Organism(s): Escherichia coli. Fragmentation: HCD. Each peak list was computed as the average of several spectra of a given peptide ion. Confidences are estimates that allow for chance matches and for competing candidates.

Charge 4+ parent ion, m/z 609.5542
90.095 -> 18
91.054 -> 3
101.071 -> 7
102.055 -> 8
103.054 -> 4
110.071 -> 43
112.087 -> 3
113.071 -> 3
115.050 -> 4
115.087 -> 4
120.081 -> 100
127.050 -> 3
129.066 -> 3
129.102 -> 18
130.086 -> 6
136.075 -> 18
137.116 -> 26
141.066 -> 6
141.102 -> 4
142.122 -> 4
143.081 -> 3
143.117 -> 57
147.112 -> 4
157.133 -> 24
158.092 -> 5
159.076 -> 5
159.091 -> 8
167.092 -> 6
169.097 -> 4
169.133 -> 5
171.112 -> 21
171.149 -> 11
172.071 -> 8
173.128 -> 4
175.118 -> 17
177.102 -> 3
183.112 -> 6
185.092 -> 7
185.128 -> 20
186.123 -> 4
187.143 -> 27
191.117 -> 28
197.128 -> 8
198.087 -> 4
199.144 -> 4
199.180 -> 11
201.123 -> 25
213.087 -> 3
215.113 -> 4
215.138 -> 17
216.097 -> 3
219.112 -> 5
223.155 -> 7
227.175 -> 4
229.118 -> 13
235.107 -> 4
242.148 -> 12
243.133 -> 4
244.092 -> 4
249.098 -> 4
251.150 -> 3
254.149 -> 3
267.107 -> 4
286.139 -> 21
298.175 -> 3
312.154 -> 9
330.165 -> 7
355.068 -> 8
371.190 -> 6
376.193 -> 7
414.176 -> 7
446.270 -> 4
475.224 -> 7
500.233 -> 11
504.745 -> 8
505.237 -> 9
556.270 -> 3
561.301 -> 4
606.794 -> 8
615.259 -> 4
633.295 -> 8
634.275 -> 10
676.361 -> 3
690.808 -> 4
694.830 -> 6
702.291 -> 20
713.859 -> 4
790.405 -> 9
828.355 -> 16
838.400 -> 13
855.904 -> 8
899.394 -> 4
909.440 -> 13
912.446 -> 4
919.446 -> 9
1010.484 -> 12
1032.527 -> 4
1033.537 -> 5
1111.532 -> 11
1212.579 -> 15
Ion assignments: 102.055 (immonium E) | 110.071 (immonium H) | 112.087 (immonium R-NH3) | 120.081 (immonium F) | 136.075 (immonium Y) | 158.092 (y1-NH3) | 171.149 (a2) | 175.118 (y1) | 199.144 (b2) | 414.176 (internal-FEH) | 475.224 (y4) | 504.745 (y8(2+)) | 633.295 (y11(2+)) | 690.808 (y12(2+)) | 855.904 (y15(2+)) | 912.446 (y16(2+))
Proposed peptide: VVFEHITTKDAADYVRDGNER
Estimated confidence: highly likely
Elemental formula: C105H163N31O36; Explained intensity: 25%; Protein's organism: Escherichia coli; Residues the ladder does not order: F3-H5, T7-K9, A11-D13, Y14-D17, G18-E20